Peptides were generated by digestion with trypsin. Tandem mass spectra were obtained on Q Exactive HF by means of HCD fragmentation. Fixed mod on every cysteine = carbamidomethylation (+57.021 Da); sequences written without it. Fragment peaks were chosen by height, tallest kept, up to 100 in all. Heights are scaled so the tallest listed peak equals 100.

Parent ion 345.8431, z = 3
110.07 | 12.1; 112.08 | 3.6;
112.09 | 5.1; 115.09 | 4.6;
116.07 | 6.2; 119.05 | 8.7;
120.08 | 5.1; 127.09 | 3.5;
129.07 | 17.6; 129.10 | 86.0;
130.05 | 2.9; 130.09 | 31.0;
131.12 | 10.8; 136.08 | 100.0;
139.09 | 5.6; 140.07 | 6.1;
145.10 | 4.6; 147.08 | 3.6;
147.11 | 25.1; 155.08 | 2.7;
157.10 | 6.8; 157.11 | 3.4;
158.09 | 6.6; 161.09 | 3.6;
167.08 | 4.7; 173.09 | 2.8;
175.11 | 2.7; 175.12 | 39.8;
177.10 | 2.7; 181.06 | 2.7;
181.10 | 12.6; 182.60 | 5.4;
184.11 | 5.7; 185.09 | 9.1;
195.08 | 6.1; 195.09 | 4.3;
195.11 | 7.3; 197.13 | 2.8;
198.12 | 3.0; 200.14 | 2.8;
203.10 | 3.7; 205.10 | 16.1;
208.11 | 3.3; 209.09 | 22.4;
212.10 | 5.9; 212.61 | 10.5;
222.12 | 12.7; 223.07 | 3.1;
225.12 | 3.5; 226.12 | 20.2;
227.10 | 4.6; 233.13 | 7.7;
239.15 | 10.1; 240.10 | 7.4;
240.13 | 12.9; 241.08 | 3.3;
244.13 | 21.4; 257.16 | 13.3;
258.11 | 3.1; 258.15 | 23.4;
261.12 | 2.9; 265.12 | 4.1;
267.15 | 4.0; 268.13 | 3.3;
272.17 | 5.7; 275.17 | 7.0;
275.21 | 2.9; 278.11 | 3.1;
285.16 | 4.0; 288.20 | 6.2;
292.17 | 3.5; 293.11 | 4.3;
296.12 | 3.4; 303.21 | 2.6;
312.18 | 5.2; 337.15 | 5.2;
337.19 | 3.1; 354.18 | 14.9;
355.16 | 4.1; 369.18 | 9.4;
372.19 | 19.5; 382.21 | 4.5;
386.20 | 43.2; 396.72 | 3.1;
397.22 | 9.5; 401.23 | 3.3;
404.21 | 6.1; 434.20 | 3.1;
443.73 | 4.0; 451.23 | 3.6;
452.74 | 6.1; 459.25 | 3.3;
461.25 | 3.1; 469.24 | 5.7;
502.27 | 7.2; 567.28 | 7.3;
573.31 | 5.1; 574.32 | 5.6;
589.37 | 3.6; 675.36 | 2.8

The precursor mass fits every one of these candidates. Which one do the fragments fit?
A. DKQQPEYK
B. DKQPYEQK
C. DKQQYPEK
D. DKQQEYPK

B. How many b and y ions does each candidate match? 3 for A, 7 for B, 3 for C and 3 for D.

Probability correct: 99%
Explained peaks:
147.11 y1
275.17 y2
404.21 y3
567.28 y4
244.13 b2
372.19 b3
469.24 b4
129.10 y1-H2O
130.09 y1-NH3
257.16 y2-H2O
258.15 y2-NH3
386.20 y3-H2O
226.12 b2-H2O
227.10 b2-NH3
354.18 b3-H2O
355.16 b3-NH3
451.23 b4-H2O
136.08 Imm-Y